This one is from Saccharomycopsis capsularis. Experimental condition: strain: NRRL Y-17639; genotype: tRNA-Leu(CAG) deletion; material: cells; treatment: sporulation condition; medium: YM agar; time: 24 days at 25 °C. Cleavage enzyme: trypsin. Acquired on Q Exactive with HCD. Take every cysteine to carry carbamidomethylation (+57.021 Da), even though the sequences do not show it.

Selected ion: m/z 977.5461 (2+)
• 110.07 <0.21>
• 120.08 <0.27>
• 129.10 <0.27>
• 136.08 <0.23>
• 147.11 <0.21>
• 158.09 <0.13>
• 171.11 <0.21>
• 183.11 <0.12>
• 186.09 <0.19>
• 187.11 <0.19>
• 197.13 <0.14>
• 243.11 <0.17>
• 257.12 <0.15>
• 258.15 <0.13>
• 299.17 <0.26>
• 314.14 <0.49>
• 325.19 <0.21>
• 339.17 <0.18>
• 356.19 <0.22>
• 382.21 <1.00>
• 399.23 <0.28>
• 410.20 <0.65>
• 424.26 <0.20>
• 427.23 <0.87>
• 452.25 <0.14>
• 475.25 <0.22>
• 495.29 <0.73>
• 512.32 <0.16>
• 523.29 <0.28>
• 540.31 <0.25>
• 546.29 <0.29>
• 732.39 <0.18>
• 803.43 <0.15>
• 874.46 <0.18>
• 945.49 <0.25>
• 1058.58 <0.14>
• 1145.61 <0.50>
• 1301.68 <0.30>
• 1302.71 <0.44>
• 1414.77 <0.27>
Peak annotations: y_1 = 147.11, y_8 = 803.43, y_9 = 874.46, y_10 = 945.49, y_11 = 1058.58, y_12 = 1145.61, y_15 = 1414.77, b_2 = 171.11, b_4 = 356.19, b_5 = 427.23, b_6 = 540.31, y_1-H2O = 129.10, y_2-H2O = 258.15, b_4-NH3 = 339.17, b_5-NH3 = 410.20, b_6-NH3 = 523.29, a_5 = 399.23, a_6 = 512.32, int(GAN) = 243.11, int(ANA) = 257.12, int(NAI) = 299.17, int(GANA) = 314.14
Assignment: LGANAILGVSLAASRAAAAEK
Conf.: 0.90
Explained intensity: 55%; Backbone bonds with an ion: 10 of 20; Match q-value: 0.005; Source protein: Enolase 1 (ENO1, P00924); Protein positions: 106-126; Order not fixed by the main ion series: L1-G2, A3-N4, L7-V9, S14-E20